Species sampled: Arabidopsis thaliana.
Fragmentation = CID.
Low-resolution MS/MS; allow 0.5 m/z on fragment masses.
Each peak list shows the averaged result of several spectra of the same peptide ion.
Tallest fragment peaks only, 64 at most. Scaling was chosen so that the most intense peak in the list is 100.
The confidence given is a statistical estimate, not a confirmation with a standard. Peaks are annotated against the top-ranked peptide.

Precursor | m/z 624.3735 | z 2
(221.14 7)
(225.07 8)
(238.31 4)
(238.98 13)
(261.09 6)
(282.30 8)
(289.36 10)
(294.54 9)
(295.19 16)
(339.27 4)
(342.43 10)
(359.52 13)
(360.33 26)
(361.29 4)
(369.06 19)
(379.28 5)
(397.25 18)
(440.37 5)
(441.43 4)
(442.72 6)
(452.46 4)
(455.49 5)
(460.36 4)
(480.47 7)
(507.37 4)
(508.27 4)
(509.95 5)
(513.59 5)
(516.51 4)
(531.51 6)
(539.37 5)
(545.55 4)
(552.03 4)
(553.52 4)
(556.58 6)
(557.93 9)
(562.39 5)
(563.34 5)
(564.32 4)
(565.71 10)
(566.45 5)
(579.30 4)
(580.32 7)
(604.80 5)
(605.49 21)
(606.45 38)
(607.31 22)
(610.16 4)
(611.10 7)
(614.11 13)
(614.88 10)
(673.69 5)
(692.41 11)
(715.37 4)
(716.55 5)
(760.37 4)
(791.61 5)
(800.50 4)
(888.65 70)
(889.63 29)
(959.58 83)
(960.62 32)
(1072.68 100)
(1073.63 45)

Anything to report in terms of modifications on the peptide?
Yes: dimethylation on the N-terminus and dimethylation on K11.

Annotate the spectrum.
359.52: y3, 545.55: y5, 692.41: y6, 791.61: y7, 888.65: y8, 959.58: y9, 480.47: y9(2+), 1072.68: y10, 289.36: b2, 360.33: b3, 556.58: b5, 342.43: b3-H2O or y3-NH3, 361.29: b3 iso1, 960.62: y9 iso1

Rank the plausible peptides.
1) [+28.0313]-FIAPVFADLAK[+28.0313] (98%)

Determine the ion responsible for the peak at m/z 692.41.
m/z 692.41 is due to y6, that is, the last 6 residues (FADLAK), charge 1+.

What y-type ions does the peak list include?
y3, y5, y6, y7, y8, y9 and y10.

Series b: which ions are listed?
b2, b3 and b5.